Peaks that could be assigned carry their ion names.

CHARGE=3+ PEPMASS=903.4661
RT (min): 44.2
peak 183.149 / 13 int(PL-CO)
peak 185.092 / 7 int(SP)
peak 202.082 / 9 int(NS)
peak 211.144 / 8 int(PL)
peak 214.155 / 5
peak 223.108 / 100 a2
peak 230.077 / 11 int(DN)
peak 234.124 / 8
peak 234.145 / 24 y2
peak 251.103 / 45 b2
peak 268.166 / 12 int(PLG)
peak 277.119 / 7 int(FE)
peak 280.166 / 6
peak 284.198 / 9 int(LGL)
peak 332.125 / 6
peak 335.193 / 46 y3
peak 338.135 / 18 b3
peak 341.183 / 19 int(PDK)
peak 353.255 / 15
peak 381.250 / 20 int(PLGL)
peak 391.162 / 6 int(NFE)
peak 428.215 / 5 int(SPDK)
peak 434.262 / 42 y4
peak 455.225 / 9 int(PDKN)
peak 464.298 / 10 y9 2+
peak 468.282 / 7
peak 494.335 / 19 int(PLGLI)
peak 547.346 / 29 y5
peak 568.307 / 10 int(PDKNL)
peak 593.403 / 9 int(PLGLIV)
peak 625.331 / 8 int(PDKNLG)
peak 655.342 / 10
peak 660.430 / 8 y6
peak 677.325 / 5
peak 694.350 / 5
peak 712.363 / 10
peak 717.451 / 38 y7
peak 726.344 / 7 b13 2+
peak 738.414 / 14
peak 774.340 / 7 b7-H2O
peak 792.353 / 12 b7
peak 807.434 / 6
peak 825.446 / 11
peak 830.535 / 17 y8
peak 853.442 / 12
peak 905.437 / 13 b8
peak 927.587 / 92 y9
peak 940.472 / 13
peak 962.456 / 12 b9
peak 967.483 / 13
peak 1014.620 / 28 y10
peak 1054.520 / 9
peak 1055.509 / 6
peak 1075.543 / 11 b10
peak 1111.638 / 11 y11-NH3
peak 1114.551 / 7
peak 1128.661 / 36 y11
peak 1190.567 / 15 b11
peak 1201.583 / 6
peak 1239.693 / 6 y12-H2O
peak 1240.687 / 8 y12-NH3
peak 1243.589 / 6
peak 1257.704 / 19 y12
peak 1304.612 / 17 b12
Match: SYSPDKNLGLDNFENSPLGLIVTSK
Estimated confidence: 99%
Modified residues: none; Elemental formula: C120H190N30O41; Calculated mass: 2707.3705 Da; Precursor mass error: +2.2 ppm; Intensity explained: 83%; Bond coverage: 19 of 24; Protein match: T9SS type A sorting domain-containing protein (Fjoh_3108, A5FF99); Protein positions: 187-211; Measured neutral mass: 2707.376 Da; Cleavage: one end was not made by the enzyme; Stretches of unproven order: S1-Y2, P4-N7, S24-K25

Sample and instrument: The sample was obtained from Flavobacterium johnsoniae UW101. Conditions of this sample: strain: UW101; extract: SDS-PAGE gel bands, trypsin digest. The protease here was trypsin. The instrument in this experiment was Orbitrap Fusion Lumos.